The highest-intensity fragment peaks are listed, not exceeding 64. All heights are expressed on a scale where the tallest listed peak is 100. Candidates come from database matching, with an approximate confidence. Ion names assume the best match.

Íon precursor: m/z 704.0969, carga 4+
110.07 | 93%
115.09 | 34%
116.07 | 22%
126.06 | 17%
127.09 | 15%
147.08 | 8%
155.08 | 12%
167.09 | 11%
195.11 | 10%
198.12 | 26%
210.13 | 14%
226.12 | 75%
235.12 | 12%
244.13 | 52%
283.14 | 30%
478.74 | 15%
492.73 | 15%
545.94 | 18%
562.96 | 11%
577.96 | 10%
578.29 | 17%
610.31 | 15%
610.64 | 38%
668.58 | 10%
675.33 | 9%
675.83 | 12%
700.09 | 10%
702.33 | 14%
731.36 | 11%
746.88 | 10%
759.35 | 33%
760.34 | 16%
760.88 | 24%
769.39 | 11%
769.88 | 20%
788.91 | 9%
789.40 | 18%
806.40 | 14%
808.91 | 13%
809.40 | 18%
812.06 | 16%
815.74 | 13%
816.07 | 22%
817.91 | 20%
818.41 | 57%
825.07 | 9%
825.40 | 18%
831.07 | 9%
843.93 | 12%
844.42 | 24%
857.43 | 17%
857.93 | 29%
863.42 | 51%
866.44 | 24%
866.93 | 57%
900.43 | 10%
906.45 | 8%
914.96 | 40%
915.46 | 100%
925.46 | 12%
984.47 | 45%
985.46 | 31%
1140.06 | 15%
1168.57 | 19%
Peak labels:
| m/z | ion |
|---|---|
| 110.07 | immonium H |
| 116.07 | y1 |
| 127.09 | int. GP-CO |
| 155.08 | int. GP |
| 195.11 | int. PP |
| 198.12 | a2 |
| 226.12 | b2 |
| 235.12 | y2-H2O |
| 283.14 | b3 |
| 492.73 | b10++ |
| 545.94 | y16+++ |
| 578.29 | y17+++ |
| 610.64 | y18+++ |
| 675.33 | y20+++ |
| 769.88 | y15++ |
| 812.06 | y24+++ |
| 818.41 | y16++ |
| 844.42 | y25+++ |
| 857.93 | b17++ |
| 863.42 | y26+++ |
| 866.93 | y17++ |
| 906.45 | b18++ |
| 915.46 | y18++ |
| 984.47 | b10 |
| 985.46 | y10-NH3 |
Peptide call: PQGPPQQGGHPPPPQ[+0.9840]GRPQGPPQQGGHP - about even, 60%; else PQGPPQQGGHPPPPQGRPQ[+0.9840]GPPQQGGHP - less likely, 15%; else PQGPPQQGGHPPPPQGRPQGPPQ[+0.9840]QGGHP - less likely, 5%; else PQGPPQQGGHPPPPQGRPQGPPQQ[+0.9840]GGHP - less likely, 5%
The site of the modification is ambiguous.
Observed mass: 2812.358 Da

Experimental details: Organism(s): Homo sapiens. Conditions of this sample: material: stimulated saliva; extract: LysC and trypsin digest; method: nano-LC C18 reversed phase, Q Exactive HF, top12 DDA HCD. Fragmentation used: HCD.